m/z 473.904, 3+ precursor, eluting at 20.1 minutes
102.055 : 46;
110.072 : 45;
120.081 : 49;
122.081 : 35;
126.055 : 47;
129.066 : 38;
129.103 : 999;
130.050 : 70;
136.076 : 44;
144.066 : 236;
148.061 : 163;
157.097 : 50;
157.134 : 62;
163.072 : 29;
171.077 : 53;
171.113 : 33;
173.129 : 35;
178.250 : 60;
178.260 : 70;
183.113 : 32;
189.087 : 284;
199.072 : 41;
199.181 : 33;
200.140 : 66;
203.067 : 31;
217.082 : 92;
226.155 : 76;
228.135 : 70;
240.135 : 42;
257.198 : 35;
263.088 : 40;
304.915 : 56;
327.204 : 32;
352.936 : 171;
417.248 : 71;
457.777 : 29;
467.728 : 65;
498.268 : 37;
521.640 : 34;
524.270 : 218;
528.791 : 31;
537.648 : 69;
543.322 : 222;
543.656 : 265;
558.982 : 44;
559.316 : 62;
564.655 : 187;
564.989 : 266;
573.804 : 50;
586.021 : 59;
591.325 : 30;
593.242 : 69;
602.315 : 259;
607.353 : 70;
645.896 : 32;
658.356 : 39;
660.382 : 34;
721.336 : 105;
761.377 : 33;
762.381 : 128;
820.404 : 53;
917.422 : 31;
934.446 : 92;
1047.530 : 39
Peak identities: 148.061: y1+ +E, 263.088: y2+ +D, 593.242: y5+ +KN(+0.98)S, 721.336: y6+ +K, 820.404: y7+ +V, 934.446: y8+ +N, 467.728: y8++, 1047.530: y9+ +L, 524.270: y9++, 573.804: y10++ +V, 602.315: y11++ +G, 217.082: b2+ +DT, 130.050: y1-H2O+, 917.422: y8-NH3+, 199.072: b2-H2O+, 189.087: a2+, 327.204: internal-VLN, 102.055: imm E
Peptide matches:
1. DTGVLNVKKN(+0.98)SDE 95%
Mods: deamidation on N10 | Formula: C58H98N16O25 | Theoretical neutral mass: 1418.6889 Da | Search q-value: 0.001 | From protein: U3 small nucleolar ribonucleoprotein protein MPP10 (MPHOSPH10, O00566) | Protein's organism: Homo sapiens | Precursor neutral mass: 1418.690 Da

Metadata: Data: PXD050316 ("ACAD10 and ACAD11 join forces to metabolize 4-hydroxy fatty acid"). Species of origin: Homo sapiens. Sample conditions: material: cell lysate affinity pull-down; extract: anti-HA pull-down. Peptides were generated by digestion with Glu-C. Which instrument and fragmentation? Orbitrap Fusion Lumos and HCD.